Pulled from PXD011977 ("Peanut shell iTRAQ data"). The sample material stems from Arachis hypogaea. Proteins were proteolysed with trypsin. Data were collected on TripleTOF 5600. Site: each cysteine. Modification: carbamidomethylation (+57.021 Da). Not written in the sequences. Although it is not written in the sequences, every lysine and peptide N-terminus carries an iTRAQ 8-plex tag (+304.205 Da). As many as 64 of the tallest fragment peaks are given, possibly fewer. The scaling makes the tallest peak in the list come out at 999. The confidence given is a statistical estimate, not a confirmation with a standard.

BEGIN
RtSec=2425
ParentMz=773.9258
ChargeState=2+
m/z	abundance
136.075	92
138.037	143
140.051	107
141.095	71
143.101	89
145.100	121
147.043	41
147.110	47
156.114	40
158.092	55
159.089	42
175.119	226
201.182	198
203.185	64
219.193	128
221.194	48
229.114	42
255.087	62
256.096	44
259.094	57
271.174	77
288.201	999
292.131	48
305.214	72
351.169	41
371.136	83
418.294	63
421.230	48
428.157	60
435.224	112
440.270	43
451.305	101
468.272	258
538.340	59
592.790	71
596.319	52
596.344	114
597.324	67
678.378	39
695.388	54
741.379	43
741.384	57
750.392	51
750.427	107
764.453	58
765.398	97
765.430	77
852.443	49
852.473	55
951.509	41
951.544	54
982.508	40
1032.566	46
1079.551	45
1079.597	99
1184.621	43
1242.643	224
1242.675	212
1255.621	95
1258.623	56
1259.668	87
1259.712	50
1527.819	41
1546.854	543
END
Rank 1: none found
Observed mass: 1545.837 Da